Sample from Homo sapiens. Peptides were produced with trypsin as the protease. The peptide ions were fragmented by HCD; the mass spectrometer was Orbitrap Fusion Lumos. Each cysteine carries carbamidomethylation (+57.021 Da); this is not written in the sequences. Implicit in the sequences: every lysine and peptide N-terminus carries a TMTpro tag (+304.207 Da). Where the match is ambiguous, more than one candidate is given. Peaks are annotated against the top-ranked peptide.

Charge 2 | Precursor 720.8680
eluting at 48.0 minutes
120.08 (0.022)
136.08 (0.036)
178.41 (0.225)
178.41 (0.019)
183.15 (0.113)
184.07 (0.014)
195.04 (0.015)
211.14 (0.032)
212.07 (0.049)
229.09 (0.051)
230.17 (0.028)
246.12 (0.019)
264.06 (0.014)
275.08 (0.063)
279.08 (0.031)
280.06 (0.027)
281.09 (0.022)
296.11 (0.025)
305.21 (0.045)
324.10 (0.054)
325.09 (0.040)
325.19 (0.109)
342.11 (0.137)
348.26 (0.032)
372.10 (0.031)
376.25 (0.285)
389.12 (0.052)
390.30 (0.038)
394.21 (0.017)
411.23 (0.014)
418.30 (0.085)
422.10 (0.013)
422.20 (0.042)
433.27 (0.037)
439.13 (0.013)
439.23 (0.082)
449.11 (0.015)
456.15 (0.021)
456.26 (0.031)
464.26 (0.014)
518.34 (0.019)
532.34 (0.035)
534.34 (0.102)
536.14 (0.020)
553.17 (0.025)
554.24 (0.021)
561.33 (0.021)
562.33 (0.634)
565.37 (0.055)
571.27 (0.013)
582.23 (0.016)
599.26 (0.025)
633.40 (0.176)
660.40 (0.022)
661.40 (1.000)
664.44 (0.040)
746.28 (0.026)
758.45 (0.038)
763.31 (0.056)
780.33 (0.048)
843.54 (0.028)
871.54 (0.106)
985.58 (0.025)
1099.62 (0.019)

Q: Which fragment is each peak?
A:
* 342.11 = y2 +CY
* 456.15 = y3 +N
* 780.33 = y6 +PIN
* 376.25 = b1 +A
* 562.33 = b2 +W
* 661.40 = b3 +V
* 758.45 = b4 +P
* 871.54 = b5 +I
* 985.58 = b6 +N
* 1099.62 = b7 +N
* 324.10 = y2-H2O
* 439.13 = y3-NH3
* 553.17 = y4-NH3
* 763.31 = y6-NH3
* 348.26 = a1
* 534.34 = a2
* 633.40 = a3
* 843.54 = a5
* 183.15 = int. PI-CO
* 211.14 = int. PI
* 229.09 = int. NN
* 275.08 = int. NC
* 325.19 = int. PIN
* 389.12 = int. NNC
* 439.23 = int. PINN
* 599.26 = int. PINNC
* 136.08 = imm(Y)
* 305.21 = whole tag

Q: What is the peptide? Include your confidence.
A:
- AWVPINNCY: confident

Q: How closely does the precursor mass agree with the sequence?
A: Compared with the calculated m/z (720.8669), the error amounts to +1.6 ppm.

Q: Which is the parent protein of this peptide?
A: MYND-type zinc finger-containing chromatin reader ZMYND8 (ZMYND8, Q9ULU4), residues 314 to 322.

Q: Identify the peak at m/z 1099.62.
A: m/z 1099.62 is assigned as b7, that is, the first 7 residues (AWVPINN), charge 1+.

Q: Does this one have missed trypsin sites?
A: The peptide contains none.